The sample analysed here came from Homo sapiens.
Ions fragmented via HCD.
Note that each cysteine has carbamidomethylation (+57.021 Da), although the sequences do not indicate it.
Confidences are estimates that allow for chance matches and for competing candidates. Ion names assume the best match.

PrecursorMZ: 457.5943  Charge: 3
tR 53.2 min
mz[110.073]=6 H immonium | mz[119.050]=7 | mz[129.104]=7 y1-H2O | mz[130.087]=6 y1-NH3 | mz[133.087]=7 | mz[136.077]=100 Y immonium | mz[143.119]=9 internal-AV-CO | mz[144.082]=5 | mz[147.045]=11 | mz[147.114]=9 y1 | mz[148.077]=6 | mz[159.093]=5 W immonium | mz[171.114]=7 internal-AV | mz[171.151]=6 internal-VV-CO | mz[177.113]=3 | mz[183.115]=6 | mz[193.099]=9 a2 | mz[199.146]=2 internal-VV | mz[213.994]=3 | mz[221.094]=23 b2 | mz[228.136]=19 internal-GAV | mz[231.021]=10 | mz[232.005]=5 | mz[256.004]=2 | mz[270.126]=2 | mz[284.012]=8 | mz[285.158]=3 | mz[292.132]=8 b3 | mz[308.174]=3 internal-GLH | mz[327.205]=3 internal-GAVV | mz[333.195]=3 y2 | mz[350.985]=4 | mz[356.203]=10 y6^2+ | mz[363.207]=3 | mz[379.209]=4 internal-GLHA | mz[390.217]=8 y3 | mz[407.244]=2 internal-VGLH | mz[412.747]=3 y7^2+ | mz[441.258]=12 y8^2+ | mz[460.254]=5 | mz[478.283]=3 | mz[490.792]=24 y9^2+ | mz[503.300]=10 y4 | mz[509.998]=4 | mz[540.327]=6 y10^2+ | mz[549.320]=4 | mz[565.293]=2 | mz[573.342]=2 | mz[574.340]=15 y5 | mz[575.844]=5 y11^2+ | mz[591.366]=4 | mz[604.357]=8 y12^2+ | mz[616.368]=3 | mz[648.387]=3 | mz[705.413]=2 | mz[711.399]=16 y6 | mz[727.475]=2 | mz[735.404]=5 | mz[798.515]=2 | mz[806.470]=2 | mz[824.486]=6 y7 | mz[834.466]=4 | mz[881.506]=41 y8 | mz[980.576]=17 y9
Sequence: YGAVVGLHALGWK - 0.99
Mods: none
Formula: C66H99N17O15
Error: +7.6 ppm
Matched intensity: 76%
Bond coverage: 12 of 12
Neutral mass: 1369.761 Da
Residues whose order the peaks leave open: none